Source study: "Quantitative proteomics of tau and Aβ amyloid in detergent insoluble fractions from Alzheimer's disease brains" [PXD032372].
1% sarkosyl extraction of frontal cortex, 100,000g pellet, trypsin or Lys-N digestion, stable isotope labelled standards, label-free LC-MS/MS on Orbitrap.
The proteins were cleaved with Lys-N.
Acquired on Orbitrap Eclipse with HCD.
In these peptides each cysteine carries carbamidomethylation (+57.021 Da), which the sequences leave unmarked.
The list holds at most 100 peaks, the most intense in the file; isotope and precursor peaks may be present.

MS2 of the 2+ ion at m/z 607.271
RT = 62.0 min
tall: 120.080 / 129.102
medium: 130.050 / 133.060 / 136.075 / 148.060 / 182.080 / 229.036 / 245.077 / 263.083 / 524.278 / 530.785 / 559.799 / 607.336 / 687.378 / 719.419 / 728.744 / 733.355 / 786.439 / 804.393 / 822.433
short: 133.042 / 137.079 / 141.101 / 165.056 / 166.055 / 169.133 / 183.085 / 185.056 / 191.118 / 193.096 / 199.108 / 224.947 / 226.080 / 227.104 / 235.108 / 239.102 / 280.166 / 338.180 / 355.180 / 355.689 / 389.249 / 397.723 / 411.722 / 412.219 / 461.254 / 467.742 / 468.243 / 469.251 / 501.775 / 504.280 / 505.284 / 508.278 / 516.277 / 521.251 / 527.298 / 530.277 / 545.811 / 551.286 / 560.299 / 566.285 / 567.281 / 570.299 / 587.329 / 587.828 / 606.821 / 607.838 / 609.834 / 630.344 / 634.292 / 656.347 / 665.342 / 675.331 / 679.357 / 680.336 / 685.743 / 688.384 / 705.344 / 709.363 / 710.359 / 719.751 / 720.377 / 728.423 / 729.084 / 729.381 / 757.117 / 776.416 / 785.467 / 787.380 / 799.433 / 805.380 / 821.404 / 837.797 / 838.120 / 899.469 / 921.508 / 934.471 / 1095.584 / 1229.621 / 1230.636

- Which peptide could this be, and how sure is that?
  KNFEDVAFDE - 0.99

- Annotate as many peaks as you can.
  120.080 [F immonium], 130.050 [y1-H2O], 148.060 [y1], 245.077 [y2-H2O], 263.083 [y2], 634.292 [b5], 733.355 [b6], 787.380 [b7-NH3], 804.393 [b7]

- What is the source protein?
  Protein disulfide-isomerase (P4HB, P07237), residues 375 to 384.

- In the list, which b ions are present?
  b5, b6 and b7.

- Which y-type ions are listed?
  y1 and y2.

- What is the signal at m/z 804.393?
  Peak at m/z 804.393, assigned b7: the first 7 residues (KNFEDVA), charge 1+.